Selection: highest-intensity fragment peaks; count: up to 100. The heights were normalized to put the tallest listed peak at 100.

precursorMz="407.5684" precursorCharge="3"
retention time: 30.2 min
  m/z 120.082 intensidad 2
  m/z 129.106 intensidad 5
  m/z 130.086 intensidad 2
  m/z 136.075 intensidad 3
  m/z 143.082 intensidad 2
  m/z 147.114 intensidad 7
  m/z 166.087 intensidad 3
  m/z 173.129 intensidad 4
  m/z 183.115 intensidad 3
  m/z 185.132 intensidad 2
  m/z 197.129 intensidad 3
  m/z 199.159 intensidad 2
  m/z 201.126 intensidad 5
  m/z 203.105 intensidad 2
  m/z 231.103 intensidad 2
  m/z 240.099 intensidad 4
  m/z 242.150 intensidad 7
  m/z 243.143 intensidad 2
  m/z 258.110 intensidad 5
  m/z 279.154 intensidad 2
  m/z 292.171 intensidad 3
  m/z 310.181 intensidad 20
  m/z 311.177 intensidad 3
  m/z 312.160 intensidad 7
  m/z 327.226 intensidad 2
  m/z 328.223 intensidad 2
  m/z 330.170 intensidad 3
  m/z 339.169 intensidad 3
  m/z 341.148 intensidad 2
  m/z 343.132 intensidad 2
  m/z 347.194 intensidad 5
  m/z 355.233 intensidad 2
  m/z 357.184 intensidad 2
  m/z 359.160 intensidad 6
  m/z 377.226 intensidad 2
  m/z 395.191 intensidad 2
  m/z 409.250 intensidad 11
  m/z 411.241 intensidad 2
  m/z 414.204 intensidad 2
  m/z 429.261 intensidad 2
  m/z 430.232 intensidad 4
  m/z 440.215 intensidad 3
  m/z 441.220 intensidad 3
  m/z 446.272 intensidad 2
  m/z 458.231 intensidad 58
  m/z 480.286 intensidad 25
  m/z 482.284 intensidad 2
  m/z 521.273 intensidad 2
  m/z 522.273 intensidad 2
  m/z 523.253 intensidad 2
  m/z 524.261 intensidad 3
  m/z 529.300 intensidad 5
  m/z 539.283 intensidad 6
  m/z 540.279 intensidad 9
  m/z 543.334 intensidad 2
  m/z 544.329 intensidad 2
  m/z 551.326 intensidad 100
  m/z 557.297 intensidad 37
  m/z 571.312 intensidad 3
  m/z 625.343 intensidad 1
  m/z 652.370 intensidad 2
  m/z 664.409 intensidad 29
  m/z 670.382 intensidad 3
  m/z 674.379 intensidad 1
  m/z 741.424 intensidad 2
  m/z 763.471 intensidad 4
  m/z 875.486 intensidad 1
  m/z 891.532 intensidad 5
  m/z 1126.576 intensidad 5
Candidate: VTEQVLAAVYK
Match probability: 0.99
Elemental formula: C56H93N13O17
Calculated monoisotopic mass: 1219.6812 Da
Intensity explained: 86%
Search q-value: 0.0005
Ion assignments: 147.114 y1; 310.181 y2; 409.250 y3; 480.286 y4; 551.326 y5; 664.409 y6; 763.471 y7; 891.532 y8; 446.272 y8 2+; 201.126 b2; 330.170 b3; 458.231 b4; 557.297 b5; 670.382 b6; 741.424 b7; 129.106 y1-H2O; 130.086 y1-NH3; 292.171 y2-H2O; 183.115 b2-H2O; 312.160 b3-H2O; 440.215 b4-H2O; 539.283 b5-H2O; 540.279 b5-NH3; 652.370 b6-H2O; 173.129 a2; 430.232 a4; 529.300 a5; 143.082 int AA; 185.132 int LA; 203.105 int TE-CO; 231.103 int TE; 240.099 int EQ-H2O; 242.150 int AAV; 258.110 int EQ; 339.169 int EQV-H2O; 341.148 int TEQ-H2O; 355.233 int VLAA; 357.184 int EQV; 359.160 int TEQ; 136.075 Imm-Y

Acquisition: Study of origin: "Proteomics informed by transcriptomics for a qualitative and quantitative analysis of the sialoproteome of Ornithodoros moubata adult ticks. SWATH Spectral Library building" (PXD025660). Sample: Ornithodoros moubata. Pilocarpine-stimulated saliva; in-solution trypsin digestion (DTT, iodoacetamide); pooled digest analysed by nanoLC C18, 45 min gradient, positive ESI on TripleTOF 6600+ in DDA mode (top 100) for spectral library. The protease here was trypsin. The instrument in this experiment was TripleTOF 6600.